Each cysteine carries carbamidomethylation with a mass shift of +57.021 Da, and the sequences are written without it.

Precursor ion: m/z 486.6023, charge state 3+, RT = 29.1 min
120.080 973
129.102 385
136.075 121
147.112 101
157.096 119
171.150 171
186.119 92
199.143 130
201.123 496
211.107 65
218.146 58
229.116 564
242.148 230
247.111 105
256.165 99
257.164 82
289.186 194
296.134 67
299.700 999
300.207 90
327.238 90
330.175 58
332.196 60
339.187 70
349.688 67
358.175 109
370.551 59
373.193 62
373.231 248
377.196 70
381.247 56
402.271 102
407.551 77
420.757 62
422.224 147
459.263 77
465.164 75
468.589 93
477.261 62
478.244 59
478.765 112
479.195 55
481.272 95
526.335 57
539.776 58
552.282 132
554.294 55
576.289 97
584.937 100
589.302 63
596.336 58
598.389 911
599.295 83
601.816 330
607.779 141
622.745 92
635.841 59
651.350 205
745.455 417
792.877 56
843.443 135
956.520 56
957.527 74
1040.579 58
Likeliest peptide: GVVVM[Oxidation]IPSYALHR
How sure: 0.90
Also possible: none in contention
Formula: C66H108N18O17S
Intensity explained: 18%
Backbone bonds with an ion: 5 of 12
Protein's organism: Homo sapiens
Observed mass: 1456.785 Da
Order not shown by the fragments: G1-V2, P7-R13
Ions assigned:
120.080 973 ?
129.102 385 a2
136.075 121 imm. Y
147.112 101 ?
157.096 119 b2
171.150 171 ?
186.119 92 ?
199.143 130 ?
201.123 496 ?
211.107 65 ?
218.146 58 ?
229.116 564 ?
242.148 230 ?
247.111 105 ?
256.165 99 b3
257.164 82 ?
289.186 194 ?
296.134 67 ?
299.700 999 ?
300.207 90 ?
327.238 90 ?
330.175 58 ?
332.196 60 ?
339.187 70 ?
349.688 67 ?
358.175 109 ?
370.551 59 ?
373.193 62 ?
373.231 248 ?
377.196 70 ?
381.247 56 ?
402.271 102 ?
407.551 77 ?
420.757 62 ?
422.224 147 y7^2
459.263 77 ?
465.164 75 ?
468.589 93 ?
477.261 62 ?
478.244 59 ?
478.765 112 y8^2
479.195 55 ?
481.272 95 ?
526.335 57 ?
539.776 58 ?
552.282 132 y9^2
554.294 55 ?
576.289 97 ?
584.937 100 ?
589.302 63 ?
596.336 58 ?
598.389 911 ?
599.295 83 ?
601.816 330 y10^2
607.779 141 ?
622.745 92 ?
635.841 59 ?
651.350 205 y11^2
745.455 417 ?
792.877 56 ?
843.443 135 y7
956.520 56 y8
957.527 74 ?
1040.579 58 ?
Likely also present: EVFPVLAAK, charge 2, m/z 487.29; its peaks: y1 147.112, y2 218.146, b2 229.116, y3 289.186, y4 402.271, y6 598.389, y7 745.455

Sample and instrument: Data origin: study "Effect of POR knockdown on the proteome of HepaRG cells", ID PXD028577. Organism(s): Homo sapiens. Experimental condition: strain: HepaRG; material: differentiated HepaRG cells; genotype: vector control. Protease: trypsin. Acquired on 6550 iFunnel Q-TOF LC/MS.